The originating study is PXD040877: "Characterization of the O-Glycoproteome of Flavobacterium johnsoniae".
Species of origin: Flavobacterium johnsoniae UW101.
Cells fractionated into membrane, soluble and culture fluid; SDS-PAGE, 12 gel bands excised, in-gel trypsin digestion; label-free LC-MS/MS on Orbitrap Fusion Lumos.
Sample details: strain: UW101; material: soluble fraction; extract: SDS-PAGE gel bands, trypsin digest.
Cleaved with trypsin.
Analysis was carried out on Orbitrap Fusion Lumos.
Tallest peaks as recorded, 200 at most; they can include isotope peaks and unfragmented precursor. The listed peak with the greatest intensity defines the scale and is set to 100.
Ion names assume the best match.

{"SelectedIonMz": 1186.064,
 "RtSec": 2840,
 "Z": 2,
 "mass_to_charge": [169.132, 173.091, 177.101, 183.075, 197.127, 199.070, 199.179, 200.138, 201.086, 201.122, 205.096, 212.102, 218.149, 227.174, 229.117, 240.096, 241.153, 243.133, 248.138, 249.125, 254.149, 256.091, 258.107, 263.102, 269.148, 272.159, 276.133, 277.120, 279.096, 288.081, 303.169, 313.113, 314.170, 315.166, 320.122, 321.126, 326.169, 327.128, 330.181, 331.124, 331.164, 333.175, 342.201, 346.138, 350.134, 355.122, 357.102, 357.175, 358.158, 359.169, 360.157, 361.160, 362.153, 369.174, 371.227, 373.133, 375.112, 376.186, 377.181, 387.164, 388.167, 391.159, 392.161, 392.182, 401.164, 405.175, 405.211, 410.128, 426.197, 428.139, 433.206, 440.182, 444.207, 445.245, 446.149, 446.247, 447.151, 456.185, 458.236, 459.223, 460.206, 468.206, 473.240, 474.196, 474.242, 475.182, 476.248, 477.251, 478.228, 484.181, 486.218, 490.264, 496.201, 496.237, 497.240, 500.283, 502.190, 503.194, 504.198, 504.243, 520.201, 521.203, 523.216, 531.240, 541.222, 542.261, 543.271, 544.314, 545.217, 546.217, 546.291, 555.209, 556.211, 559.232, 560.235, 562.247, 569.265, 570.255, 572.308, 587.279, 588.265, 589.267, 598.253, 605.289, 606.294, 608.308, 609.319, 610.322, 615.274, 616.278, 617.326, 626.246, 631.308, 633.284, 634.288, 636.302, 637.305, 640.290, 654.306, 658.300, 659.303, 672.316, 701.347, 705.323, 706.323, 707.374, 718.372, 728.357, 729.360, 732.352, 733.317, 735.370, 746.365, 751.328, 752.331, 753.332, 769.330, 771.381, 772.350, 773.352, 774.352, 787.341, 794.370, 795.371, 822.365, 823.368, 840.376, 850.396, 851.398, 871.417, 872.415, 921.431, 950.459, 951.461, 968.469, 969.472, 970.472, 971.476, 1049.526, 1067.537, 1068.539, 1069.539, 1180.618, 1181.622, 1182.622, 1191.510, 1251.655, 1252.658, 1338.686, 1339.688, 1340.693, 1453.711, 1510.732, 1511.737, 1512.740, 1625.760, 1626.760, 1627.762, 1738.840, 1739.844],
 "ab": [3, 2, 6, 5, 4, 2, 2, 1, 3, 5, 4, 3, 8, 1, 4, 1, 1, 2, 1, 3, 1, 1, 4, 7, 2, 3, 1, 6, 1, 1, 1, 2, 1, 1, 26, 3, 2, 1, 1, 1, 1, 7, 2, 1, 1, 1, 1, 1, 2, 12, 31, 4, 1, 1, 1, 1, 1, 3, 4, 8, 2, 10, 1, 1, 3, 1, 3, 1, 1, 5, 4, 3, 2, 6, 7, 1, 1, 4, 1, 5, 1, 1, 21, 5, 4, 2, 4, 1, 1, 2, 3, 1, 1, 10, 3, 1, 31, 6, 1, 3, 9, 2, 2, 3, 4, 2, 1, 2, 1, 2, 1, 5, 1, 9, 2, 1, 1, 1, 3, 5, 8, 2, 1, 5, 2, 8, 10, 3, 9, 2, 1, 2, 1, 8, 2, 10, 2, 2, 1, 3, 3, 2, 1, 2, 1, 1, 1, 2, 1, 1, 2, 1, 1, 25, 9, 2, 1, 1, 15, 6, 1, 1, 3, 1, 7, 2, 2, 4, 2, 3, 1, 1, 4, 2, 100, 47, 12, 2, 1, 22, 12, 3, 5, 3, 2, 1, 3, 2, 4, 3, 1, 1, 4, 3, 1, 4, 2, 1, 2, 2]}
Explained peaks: y8 at 968.469, y8+i at 969.472, int(PVM[Dioxidation]) at 360.157, b5-H2O at 502.190, int(GFD) at 320.122, int(PVM[Dioxidation]LYD) at 751.328, y9 at 1067.537, int(PVM[Dioxidation]L) at 473.240, y6 at 772.350, y8+2i at 970.472, y9+i at 1068.539, int(AGFD) at 391.159, y4 at 496.237, y5 at 609.319, int(PVM[Dioxidation]LY) at 636.302, b6-H2O at 615.274, int(PVM[Dioxidation]LYD)+i at 752.331, b5 at 520.201, b4-H2O at 387.164, b6 at 633.284, y2 at 218.149, y3 at 333.175, int(FD) at 263.102, b5-H2O+i at 503.194, int(M[Dioxidation]L) at 277.120, int(GF-CO) at 177.101, y6+i at 773.352, int(M[Dioxidation]LYD) at 555.209, a6 at 605.289, y10 at 1180.618, int(VPVM[Dioxidation]) at 459.223, b2-H2O at 183.075, y2-NH3 at 201.122, int(PVM[Dioxidation])+i at 361.160, int(VP) at 197.127, y12 at 1338.686, y8-H2O at 950.459, int(DI) at 229.117, int(GF) at 205.096, int(PVM[Dioxidation]L)+i at 474.242, y15 at 1625.760, b3 at 258.107, int(GFDI) at 433.206, a4 at 377.181, y14 at 1510.732, int(GFD)+i at 321.126, int(VP-CO) at 169.132, int(M[Dioxidation]L-CO) at 249.125, y12+i at 1339.688, y9+2i at 1069.539, y10+i at 1181.622, y7 at 871.417, int(IDGD) at 401.164, int(FDI) at 376.186, b2 at 201.086, int(SAI) at 272.159, y11 at 1251.655, y14+i at 1511.737, int(M[Dioxidation]LY) at 440.182, y4+i at 497.240, y5+i at 610.322, int(PVM[Dioxidation]LY)+i at 637.305, y15+i at 1626.760, b6+i at 634.288, int(PVM[Dioxidation]LYD)+2i at 753.332, y16+i at 1739.844, b6-H2O+i at 616.278, y11+i at 1252.658, b7-H2O at 728.357, y8-H2O+i at 951.461, b5+i at 521.203, int(DII) at 342.201, int(II-CO) at 199.179, y16 at 1738.840, a6+i at 606.294, b4-H2O+i at 388.167, y10+2i at 1182.622, a2 at 173.091, y8+3i at 971.476, b4 at 405.175, b7 at 746.365, y11-H2O²⁺ at 617.326, a7 at 718.372, int(GDSA) at 331.124, y6+2i at 774.352, int(SAIV) at 371.227, int(AGF) at 276.133, int(AGFD)+i at 392.161, int(M[Dioxidation]LYD)+i at 556.211, y9-H2O at 1049.526, y15+2i at 1627.762, int(II) at 227.174, y7+i at 872.415, y13 at 1453.711, int(DGDS) at 375.112, y12+2i at 1340.693, int(DGD) at 288.081, b12 at 1191.510, b7-H2O+i at 729.360, y2-H2O at 200.138, y4-H2O at 478.228, y14+2i at 1512.740, int(LYD) at 392.182, int(YDA) at 350.134, b3-H2O at 240.096, int(YD) at 279.096, b5-H2O+2i at 504.198, y3-H2O at 315.166, int(SAI-H2O) at 254.149
Assignment: EAGFDIIDGDSAIVPVM[Dioxidation]LYDAK 90%
PTMs: dioxidation on M17
Molecular formula: C105H163N23O37S
Bond coverage: 19 of 21
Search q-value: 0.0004
Source protein: 2-amino-3-ketobutyrate coenzyme A ligase (kbl, A5FM40)
Location: 315-336
Organism: Flavobacterium johnsoniae